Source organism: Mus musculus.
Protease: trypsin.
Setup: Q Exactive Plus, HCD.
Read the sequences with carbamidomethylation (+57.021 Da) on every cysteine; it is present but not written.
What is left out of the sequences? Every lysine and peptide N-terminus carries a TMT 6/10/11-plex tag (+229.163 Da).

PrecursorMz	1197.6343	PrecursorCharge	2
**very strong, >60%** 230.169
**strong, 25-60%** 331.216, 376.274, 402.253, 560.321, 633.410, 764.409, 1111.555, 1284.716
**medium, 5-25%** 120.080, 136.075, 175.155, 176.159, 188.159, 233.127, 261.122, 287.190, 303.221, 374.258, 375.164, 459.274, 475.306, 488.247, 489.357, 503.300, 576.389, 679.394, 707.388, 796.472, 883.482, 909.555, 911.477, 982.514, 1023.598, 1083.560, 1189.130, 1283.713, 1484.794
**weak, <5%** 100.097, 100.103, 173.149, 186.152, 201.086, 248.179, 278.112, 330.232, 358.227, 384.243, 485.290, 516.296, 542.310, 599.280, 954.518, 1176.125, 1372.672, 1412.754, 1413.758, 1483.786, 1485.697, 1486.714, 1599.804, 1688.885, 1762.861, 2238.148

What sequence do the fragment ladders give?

The 2+ precursor ion, m/z 1197.6343, has neutral mass 2393.254 Da.

y ladder as read from the C-terminus, with water plus a proton (19.018) as the base:
y1 376.274: +357.256 = K(+229.16)
y2 489.357: +113.083 = L/I
y3 576.389: +87.032 = S
y4 633.410: +57.021 = G
y5 796.472: +163.062 = Y
y6 909.555: +113.083 = L/I
y7 1023.598: +114.043 = N
y9 1283.713: +260.115 = tentatively L/I + M(+15.99), or P + Y, order unknown
y10 1412.754: +129.041 = E
y11 1483.786: +71.032 = A
The gap from the last y ion to the whole peptide (MH+) is 910.48, which corresponds to an unread stretch

b fragments, read from the N-terminus, starting with one proton (1.007):
b1 331.216: +330.209 = T with the terminal +229.16
b2 402.253: +71.037 = A
b3 503.300: +101.047 = T
b4 560.321: +57.021 = G
b5 707.388: +147.067 = F
b6 764.409: +57.021 = G
b7 911.477: +147.068 = F
b8 982.514: +71.037 = A
b9 1111.555: +129.041 = E

Partial sequence: TATGFGFAE(260.115 Da)NLYGSLK. Leu and Ile weigh the same, so both are written L.

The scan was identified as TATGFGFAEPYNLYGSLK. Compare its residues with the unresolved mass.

PY accounts for the 260.115 gap (calc. 260.116).
Whole peptide: calculated 2393.267 Da, measured 2393.254.

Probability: 99%
Fragment annotation: 376.274 = y1, 489.357 = y2, 576.389 = y3, 633.410 = y4, 796.472 = y5, 909.555 = y6, 1023.598 = y7, 1283.713 = y9, 1412.754 = y10, 1483.786 = y11, 331.216 = b1, 402.253 = b2, 503.300 = b3, 560.321 = b4, 707.388 = b5, 764.409 = b6, 911.477 = b7, 982.514 = b8, 1111.555 = b9, 384.243 = b2-18, 485.290 = b3-18, 542.310 = b4-18, 303.221 = a1, 374.258 = a2, 475.306 = a3, 679.394 = a5, 883.482 = a7, 954.518 = a8, 1083.560 = a9, 1189.130 = precursor-17(2+), 201.086 = internal-AE, 233.127 = internal-PY-28, 261.122 = internal-PY, 278.112 = internal-YN, 375.164 = internal-PYN, 488.247 = internal-PYNL, 120.080 = immonium F, 136.075 = immonium Y, 230.169 = intact tag, 1284.716 = y9 M+1, 1413.758 = y10 M+1, 1484.794 = y11 M+1